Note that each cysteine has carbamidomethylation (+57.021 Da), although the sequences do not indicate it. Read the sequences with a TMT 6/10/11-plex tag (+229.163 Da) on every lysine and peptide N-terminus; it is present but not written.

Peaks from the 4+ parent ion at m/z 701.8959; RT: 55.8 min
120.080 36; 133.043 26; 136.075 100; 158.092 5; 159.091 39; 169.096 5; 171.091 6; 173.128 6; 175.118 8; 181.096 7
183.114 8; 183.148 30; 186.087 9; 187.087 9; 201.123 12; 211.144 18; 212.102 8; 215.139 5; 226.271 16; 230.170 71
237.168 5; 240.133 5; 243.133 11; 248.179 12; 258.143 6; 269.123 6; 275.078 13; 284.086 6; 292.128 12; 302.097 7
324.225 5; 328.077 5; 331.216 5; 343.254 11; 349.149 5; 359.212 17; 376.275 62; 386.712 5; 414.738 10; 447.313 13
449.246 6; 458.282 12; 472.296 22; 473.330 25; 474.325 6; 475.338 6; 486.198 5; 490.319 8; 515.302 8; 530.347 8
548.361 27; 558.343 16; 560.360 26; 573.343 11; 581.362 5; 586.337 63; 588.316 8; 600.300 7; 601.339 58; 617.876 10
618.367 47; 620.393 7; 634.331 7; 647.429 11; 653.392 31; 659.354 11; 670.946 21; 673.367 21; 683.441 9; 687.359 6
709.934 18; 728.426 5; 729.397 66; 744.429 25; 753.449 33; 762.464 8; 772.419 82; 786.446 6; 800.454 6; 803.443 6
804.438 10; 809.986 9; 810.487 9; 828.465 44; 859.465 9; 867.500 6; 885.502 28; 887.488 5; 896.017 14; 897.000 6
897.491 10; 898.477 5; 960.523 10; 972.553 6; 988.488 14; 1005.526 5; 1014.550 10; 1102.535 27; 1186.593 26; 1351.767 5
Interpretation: LDGAWLEGDLSLADKDVTAK - near certain, 99%
Modified residues: only the fixed ones; Monoisotopic mass: 2803.5576 Da; Precursor mass error: -1.1 ppm; Explained intensity: 42%; Backbone bonds with an ion: 18 of 19; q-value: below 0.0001; Protein match: Protein AHNAK2 (AHNAK2, Q8IVF2); Residues: 975-994; Protein's organism: Homo sapiens
Peak identities:
ion	m/z
b5	772.419
intact tag	230.170
b4	586.337
y1	376.275
immonium W	159.091
y10++	753.449
y8++	653.392
b6	885.502
y3	548.361
y6++	560.360
b9	1186.593
a5	744.429
y9++	709.934
a4	558.343
y13++	896.017
y2	447.313
b2	458.282
int(ADKD)	659.354
b1	343.254
y4	647.429
y7++	617.876
b7	1014.550
y11++ 13C	810.487
y11++	809.986
b3	515.302
y3-H2O	530.347
int(DKD)	588.316
int(EGD)	302.097
y12++	867.500
int(EGD-H2O)	284.086

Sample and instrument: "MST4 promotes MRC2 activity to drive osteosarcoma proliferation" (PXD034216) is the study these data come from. Taxonomy: Homo sapiens. Recorded for this sample: strain: SaOS-2; material: osteosarcoma cells; tmt mix: MST4 overexpression and empty vector control, three replicates each. Peptides were produced with trypsin as the protease. Instrument: Orbitrap Fusion; fragmentation: HCD.